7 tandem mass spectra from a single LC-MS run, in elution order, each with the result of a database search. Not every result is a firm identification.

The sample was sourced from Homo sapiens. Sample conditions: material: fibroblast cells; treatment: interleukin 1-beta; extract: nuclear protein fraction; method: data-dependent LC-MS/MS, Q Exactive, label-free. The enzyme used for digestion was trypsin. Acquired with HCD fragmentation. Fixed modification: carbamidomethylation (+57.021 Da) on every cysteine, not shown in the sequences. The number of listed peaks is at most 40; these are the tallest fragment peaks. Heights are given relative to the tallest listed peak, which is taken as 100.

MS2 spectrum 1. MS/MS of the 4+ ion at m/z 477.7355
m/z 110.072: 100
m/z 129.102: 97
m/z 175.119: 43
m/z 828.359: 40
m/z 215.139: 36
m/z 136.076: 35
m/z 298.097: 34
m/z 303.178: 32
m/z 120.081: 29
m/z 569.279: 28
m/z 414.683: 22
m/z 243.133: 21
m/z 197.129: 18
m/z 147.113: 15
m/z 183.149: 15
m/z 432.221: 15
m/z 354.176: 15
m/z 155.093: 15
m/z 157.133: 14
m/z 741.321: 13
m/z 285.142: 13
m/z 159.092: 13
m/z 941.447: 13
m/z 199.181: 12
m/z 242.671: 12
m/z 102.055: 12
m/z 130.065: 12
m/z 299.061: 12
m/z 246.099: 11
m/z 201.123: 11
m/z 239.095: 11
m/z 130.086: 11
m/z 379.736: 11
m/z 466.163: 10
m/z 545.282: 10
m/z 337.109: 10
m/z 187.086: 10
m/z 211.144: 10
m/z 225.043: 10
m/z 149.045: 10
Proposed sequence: HCWKLEILSGDHEQR - confident
Theoretical neutral mass: 1906.9108 Da | Share of listed intensity explained: 55% | Species: Homo sapiens
Annotated peaks: 175.119 = y1, 303.178 = y2, 432.221 = y3, 569.279 = y4, 285.142 = y4++, 741.321 = y6, 828.359 = y7, 414.683 = y7++, 941.447 = y8, 298.097 = b2, 466.163 = b3-H2O, 354.176 = b5-H2O++, 201.123 = int(LS), 215.139 = int(LE-CO), 243.133 = int(LE), 102.055 = imm(E), 110.072 = imm(H), 159.092 = imm(W)

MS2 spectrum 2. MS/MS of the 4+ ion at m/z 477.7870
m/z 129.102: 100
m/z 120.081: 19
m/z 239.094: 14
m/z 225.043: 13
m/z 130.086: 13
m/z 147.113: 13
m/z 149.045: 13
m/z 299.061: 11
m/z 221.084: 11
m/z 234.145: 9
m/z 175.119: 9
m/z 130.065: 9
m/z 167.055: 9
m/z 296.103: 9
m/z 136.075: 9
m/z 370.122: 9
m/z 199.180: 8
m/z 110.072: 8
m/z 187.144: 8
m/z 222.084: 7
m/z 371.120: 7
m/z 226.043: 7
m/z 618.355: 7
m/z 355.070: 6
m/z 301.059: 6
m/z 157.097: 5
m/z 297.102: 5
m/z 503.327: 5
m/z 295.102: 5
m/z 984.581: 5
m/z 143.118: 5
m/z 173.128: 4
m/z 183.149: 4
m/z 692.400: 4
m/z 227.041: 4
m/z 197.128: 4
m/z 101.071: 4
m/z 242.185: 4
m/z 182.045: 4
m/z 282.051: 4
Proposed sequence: GVLKVGQEIEVRPGIVSK - probable
Theoretical neutral mass: 1907.1204 Da | Share of listed intensity explained: 38% | Species: Homo sapiens
Annotated peaks: 147.113 = y1, 234.145 = y2, 984.581 = y9, 157.097 = b2, 130.086 = y1-NH3, 129.102 = a2, 242.185 = a3, 101.071 = imm(Q)

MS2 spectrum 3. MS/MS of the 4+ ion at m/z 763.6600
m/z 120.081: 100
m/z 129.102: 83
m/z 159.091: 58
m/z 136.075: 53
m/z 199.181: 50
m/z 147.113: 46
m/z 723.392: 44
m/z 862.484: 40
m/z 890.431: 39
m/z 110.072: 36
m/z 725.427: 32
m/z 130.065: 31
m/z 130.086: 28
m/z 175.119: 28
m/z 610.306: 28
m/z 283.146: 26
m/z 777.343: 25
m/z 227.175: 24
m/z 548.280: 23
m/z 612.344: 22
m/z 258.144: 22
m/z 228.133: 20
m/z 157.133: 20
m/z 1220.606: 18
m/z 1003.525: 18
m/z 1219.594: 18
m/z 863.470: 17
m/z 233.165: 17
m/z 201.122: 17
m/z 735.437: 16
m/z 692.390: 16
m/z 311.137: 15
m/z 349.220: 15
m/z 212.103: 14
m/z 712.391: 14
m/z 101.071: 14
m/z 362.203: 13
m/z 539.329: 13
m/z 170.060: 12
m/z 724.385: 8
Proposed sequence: VDRLAGIINFQRPKDPNNLLNDWSQK - probable
Theoretical neutral mass: 3050.6050 Da | Share of listed intensity explained: 61% | Species: Homo sapiens
Annotated peaks: 147.113 = y1, 362.203 = y3, 548.280 = y4, 777.343 = y6, 890.431 = y7, 1003.525 = y8, 612.344 = b6, 725.427 = b7, 692.390 = b12++, 862.484 = b15++, 129.102 = y1-H2O, 130.086 = y1-NH3, 258.144 = y2-NH3, 199.181 = int(II-CO), 212.103 = int(PN), 227.175 = int(II), 228.133 = int(IN), 101.071 = imm(Q), 120.081 = imm(F), 159.091 = imm(W)

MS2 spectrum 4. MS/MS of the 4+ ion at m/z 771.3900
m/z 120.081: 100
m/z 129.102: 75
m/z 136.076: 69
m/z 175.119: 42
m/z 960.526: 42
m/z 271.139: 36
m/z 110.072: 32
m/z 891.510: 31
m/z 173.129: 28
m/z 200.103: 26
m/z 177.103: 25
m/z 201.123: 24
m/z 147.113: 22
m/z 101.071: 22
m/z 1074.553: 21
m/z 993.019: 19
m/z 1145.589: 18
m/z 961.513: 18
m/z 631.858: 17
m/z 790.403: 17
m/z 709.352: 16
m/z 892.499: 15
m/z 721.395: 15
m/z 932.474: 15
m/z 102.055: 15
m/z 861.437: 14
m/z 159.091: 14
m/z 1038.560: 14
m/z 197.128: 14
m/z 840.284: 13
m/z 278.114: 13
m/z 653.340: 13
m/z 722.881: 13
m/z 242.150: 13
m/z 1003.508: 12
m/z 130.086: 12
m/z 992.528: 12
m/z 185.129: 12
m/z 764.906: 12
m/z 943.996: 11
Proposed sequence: GAAAQ(deam)GQTQTVAAQAQALAAQAAAAAHAAQAHR - unlikely; GAAAQGQTQTVAAQ(deam)AQALAAQAAAAAHAAQAHR - unlikely; GAAAQGQTQ(deam)TVAAQAQALAAQAAAAAHAAQAHR - unlikely; GAAAQGQ(deam)TQTVAAQAQALAAQAAAAAHAAQAHR - unlikely
The doubt is over which residue is modified.
Annotated peaks, assuming the first: 175.119 = y1, 653.340 = y6, 790.403 = y7, 861.437 = y8, 932.474 = y9, 1003.508 = y10, 1074.553 = y11, 1145.589 = y12, 764.906 = y16++, 200.103 = b3, 271.139 = b4, 101.071 = a2, 242.150 = int(VAA), 110.072 = imm(H)

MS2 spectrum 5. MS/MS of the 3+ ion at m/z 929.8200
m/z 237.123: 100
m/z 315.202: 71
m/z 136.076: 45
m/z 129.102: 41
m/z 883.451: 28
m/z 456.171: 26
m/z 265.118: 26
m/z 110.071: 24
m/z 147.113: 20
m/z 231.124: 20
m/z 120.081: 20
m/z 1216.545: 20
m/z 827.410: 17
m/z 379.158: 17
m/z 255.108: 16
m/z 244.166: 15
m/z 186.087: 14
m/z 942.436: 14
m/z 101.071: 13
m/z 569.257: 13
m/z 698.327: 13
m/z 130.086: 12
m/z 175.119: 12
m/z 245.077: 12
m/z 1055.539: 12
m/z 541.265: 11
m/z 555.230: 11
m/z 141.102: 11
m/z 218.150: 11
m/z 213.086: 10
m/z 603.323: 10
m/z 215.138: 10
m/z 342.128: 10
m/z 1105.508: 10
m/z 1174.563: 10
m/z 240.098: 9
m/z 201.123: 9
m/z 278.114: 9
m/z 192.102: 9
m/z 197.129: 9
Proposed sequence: TYNASITLQ(deam)QQLKELTAPDENIPAK - unlikely; TYNASITLQQQ(deam)LKELTAPDENIPAK - unlikely; TYNASITLQQ(deam)QLKELTAPDENIPAK - unlikely; TYNASITLQQQLKELTAPDENIPAK at M+1 - unlikely
Species: Homo sapiens
Annotated peaks, assuming the first: 147.113 = y1, 218.150 = y2, 315.202 = y3, 883.451 = y8, 1055.539 = y10, 265.118 = b2, 379.158 = b3, 129.102 = y1-H2O, 130.086 = y1-NH3, 201.123 = y2-NH3, 237.123 = a2, 186.087 = int(NA), 197.129 = int(IT-H2O), 213.086 = int(PD), 215.138 = int(IT), 245.077 = int(DE), 278.114 = int(YN), 342.128 = int(PDE), 456.171 = int(PDEN), 569.257 = int(PDENI), 101.071 = imm(Q), 136.076 = imm(Y)

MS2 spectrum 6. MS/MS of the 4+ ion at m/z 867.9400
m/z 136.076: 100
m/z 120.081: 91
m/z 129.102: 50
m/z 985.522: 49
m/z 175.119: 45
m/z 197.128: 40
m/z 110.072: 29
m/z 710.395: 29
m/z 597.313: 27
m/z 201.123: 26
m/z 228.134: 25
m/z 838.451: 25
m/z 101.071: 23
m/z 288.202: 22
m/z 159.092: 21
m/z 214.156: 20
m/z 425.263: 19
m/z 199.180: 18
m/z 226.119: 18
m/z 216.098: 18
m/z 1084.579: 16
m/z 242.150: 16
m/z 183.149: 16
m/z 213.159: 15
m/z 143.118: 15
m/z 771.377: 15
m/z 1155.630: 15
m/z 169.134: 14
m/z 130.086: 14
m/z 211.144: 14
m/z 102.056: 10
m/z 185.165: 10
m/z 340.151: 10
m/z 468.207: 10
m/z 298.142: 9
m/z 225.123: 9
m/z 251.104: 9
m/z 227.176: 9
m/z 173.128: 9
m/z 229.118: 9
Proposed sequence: QLDAGEEATTTKSQVLDYLSYAVFQLGDLHR - probable
Theoretical neutral mass: 3467.7209 Da | Share of listed intensity explained: 72% | Species: Homo sapiens
Annotated peaks: 175.119 = y1, 425.263 = y3, 597.313 = y5, 710.395 = y6, 838.451 = y7, 985.522 = y8, 1084.579 = y9, 1155.630 = y10, 242.150 = b2, 225.123 = b2-NH3, 340.151 = b3-NH3, 468.207 = b5-NH3, 771.377 = b15-H2O++, 101.071 = a1, 214.156 = a2, 173.128 = int(LS-CO), 185.165 = int(VL-CO), 201.123 = int(LS), 213.159 = int(VL), 216.098 = int(SQ), 228.134 = int(QV), 229.118 = int(LD), 251.104 = int(SY), 102.056 = imm(E), 110.072 = imm(H), 120.081 = imm(F), 136.076 = imm(Y)

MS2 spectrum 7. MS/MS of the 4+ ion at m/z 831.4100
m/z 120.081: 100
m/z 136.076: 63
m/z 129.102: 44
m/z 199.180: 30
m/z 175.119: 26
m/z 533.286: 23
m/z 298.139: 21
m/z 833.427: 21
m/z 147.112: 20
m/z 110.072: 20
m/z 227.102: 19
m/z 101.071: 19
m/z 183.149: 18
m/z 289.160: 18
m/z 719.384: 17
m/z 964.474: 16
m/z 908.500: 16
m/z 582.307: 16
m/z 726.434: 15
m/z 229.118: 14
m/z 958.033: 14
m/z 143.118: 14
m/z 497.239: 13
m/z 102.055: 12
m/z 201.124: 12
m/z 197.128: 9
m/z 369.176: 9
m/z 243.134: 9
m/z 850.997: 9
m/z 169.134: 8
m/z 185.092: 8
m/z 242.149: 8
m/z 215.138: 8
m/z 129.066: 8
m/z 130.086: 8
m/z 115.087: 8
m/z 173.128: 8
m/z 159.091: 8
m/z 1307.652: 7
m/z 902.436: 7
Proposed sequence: HKGFAFVEYEVPEAAQLALEQ(deam)MNSVMLGGR - possible; HKGFAFVEYEVPEAAQLALEQMNSVMLGGR at M+1 - unlikely
Deamidation and a 13C precursor both add about 1 Da.
Species: Homo sapiens
Annotated peaks, assuming the first: 175.119 = y1, 289.160 = y3, 533.286 = y5, 719.384 = y7, 833.427 = y8, 964.474 = y9, 1307.652 = b11, 902.436 = b16++, 169.134 = int(VP-CO), 197.128 = int(VP), 201.124 = int(VE-CO), 215.138 = int(LE-CO), 227.102 = int(PE), 229.118 = int(VE), 242.149 = int(QL), 243.134 = int(LE), 298.139 = int(PEA), 369.176 = int(PEAA), 101.071 = imm(Q), 102.055 = imm(E), 110.072 = imm(H), 120.081 = imm(F), 136.076 = imm(Y)